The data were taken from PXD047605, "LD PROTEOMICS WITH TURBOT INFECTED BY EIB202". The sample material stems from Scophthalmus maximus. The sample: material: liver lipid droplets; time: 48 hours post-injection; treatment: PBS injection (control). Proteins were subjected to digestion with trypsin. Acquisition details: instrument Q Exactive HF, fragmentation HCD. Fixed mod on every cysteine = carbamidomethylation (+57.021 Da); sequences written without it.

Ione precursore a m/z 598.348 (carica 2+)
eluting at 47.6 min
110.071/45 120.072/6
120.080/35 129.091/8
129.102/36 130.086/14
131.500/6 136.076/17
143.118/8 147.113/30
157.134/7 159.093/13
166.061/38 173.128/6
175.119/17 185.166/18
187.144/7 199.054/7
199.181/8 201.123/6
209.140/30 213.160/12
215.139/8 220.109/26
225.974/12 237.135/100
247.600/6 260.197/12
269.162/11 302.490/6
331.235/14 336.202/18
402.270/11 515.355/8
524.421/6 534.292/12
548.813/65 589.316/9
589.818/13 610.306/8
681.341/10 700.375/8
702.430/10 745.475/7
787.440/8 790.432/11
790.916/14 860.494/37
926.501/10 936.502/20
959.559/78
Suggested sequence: VHVDMVLAALK [0.99]
PTMs: none | Molecular formula: C54H94N14O14S | Theoretical neutral mass: 1194.6795 Da | Share of listed intensity explained: 61% | Measured neutral mass: 1194.681 Da
Ions assigned:
147.11: y1
260.20: y2
331.24: y3
402.27: y4
515.36: y5
745.48: y7
860.49: y8
959.56: y9
548.81: y10++
237.14: b2
336.20: b3
681.34: b6
936.50: b9
129.10: y1-H2O
130.09: y1-NH3
209.14: a2
185.17: int VL-CO
213.16: int VL
110.07: Imm-H